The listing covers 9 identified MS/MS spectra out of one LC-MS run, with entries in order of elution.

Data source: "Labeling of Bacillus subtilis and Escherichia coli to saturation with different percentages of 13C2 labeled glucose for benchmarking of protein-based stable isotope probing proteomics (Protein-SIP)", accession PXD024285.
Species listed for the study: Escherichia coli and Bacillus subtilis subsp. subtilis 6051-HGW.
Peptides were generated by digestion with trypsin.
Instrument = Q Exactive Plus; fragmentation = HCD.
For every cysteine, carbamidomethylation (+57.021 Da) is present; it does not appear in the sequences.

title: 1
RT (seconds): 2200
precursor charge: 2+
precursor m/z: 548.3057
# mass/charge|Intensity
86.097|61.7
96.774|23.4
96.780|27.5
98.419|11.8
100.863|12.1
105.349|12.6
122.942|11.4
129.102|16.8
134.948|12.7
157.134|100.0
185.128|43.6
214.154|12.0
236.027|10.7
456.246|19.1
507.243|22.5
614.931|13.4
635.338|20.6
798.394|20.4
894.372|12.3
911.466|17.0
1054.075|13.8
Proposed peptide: AILYKGESSK 0.90
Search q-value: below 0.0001
Peak annotations:
immonium L/I 86.097
y1-18 129.102
a2 157.134
b2 185.128
y8^2 456.246
y5 507.243
y6 635.338
y7 798.394
y8 911.466

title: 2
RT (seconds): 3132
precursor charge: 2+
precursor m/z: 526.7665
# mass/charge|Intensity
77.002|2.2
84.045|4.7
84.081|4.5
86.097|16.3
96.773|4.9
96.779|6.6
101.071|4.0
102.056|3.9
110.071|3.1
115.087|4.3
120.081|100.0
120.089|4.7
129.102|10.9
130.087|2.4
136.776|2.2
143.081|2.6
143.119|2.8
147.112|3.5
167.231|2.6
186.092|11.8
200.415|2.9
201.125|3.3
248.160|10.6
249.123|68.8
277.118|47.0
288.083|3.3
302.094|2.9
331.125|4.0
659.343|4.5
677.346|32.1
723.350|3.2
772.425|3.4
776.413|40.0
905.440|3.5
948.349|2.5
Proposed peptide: EFVSENLSK 0.90
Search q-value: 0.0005
Peak annotations:
immonium E-18 84.045
immonium K-17 84.081
immonium L/I 86.097
a1 102.056
immonium F 120.081
y1-18 129.102
y1-17 130.087
y1 147.112
int(LS) 201.125
a2 249.123
b2 277.118
int(SEN) 331.125
y6-18 659.343
y6 677.346
y7 776.413

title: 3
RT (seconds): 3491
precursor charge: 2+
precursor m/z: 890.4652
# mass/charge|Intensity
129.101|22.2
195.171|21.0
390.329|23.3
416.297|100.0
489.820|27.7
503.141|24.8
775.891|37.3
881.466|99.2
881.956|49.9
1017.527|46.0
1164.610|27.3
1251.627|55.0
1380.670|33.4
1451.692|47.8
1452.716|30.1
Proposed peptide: KTVAESFSQEAADKLR 0.90
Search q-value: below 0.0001
Peak annotations:
y3 416.297
y14^2 775.891
parent-17^2 881.956
y9 1017.527
y11 1251.627
y12 1380.670

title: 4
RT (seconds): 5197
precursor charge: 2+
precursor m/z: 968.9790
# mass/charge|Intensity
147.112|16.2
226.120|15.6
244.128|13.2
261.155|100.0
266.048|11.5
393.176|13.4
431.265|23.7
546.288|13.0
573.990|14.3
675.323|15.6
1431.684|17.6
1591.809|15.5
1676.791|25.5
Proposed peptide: TSFGLEEEAKAVEDAVNK 0.90
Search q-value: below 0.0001
Peak annotations:
y1 147.112
y2-17 244.128
y2 261.155
b4 393.176
y4 431.265
y5 546.288
y6 675.323
y13 1431.684
b16 1676.791

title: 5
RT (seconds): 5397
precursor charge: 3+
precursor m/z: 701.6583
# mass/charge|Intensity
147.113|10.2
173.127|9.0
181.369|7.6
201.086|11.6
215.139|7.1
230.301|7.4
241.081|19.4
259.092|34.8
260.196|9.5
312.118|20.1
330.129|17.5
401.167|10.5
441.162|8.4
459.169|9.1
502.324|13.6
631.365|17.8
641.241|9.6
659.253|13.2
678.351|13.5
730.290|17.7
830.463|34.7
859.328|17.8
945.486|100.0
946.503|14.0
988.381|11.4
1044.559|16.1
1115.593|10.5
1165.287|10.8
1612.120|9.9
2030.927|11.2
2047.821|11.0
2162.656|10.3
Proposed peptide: EAEEEAAEEAVDAQEELLK 0.99
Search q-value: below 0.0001
Peak annotations:
y1 147.113
b2 201.086
int(EE-18) 241.081
int(EE) 259.092
y2 260.196
b3-18 312.118
b3 330.129
int(EEAA) 401.167
b4-18 441.162
b4 459.169
y4 502.324
y5 631.365
b6-18 641.241
b6 659.253
b7 730.290
y7 830.463
b8 859.328
y8 945.486
b9 988.381
y9 1044.559
y10 1115.593

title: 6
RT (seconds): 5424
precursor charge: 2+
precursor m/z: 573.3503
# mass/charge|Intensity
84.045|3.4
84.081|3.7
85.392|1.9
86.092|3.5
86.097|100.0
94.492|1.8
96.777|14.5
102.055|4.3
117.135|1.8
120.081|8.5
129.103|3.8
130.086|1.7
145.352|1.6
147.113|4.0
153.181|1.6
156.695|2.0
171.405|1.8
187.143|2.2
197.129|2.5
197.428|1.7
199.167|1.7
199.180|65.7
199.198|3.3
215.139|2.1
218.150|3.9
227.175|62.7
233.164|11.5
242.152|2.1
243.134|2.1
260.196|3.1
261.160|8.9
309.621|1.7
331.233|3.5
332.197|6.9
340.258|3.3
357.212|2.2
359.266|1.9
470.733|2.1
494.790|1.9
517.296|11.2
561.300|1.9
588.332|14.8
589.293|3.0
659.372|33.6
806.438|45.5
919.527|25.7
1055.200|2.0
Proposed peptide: LLIFAAGELAK 0.99
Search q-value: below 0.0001
Peak annotations:
immonium E-18 84.045
immonium K-17 84.081
immonium L/I 86.097
immonium E 102.055
immonium F 120.081
y1-18 129.103
y1-17 130.086
y1 147.113
a2 199.180
int(EL-28) 215.139
y2 218.150
b2 227.175
int(IF-28) 233.164
int(EL) 243.134
int(IF) 261.160
y3 331.233
int(IFA) 332.197
b3 340.258
y5 517.296
y6 588.332
y7 659.372
y8 806.438
y9 919.527

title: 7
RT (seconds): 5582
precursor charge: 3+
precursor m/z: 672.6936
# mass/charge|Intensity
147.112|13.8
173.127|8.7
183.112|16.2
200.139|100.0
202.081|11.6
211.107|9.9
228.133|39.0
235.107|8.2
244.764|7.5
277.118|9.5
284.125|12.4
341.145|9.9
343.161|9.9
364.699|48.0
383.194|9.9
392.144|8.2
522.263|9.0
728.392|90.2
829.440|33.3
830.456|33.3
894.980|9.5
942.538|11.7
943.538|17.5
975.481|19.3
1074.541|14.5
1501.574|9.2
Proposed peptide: NLDFELKDVLTPENIQK 0.90
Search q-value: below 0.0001
Peak annotations:
y1 147.112
a2 200.139
b2-17 211.107
b2 228.133
int(FE) 277.118
int(PEN) 341.145
b3 343.161
y6^2 364.699
int(DFE) 392.144
y6 728.392
y7 829.440
y15^2 894.980
y8 942.538
b8 975.481
b9 1074.541

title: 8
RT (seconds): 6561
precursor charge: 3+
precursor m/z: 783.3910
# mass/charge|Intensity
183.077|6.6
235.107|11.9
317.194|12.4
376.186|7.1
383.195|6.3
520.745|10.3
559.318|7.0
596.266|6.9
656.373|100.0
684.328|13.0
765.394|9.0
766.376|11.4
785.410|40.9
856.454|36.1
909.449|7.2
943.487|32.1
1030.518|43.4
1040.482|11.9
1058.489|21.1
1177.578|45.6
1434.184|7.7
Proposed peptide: QAGADGIAVMSGIFSSAEPLEAAR 0.90
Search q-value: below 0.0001
Peak annotations:
b2-17 183.077
int(FS) 235.107
y3 317.194
y5 559.318
b7-17 596.266
y6 656.373
b8 684.328
b9-18 765.394
b9-17 766.376
y7 785.410
y8 856.454
y9 943.487
y10 1030.518
b12-18 1040.482
b12 1058.489
y11 1177.578

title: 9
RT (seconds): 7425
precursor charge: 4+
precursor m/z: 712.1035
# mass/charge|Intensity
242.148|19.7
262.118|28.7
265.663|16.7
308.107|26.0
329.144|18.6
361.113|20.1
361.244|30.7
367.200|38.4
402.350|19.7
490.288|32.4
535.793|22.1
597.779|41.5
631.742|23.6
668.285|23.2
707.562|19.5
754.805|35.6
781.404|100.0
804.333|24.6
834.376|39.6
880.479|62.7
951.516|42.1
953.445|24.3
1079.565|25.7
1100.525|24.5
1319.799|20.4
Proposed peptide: FCEAVNLFNVMLQEAGAAVYQETLK 0.90
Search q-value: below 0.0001
Peak annotations:
int(LQ) 242.148
int(FN) 262.118
b2 308.107
int(QEA) 329.144
y3 361.244
y4 490.288
y6 781.404
b7 834.376
y7 880.479
y8 951.516
y10 1079.565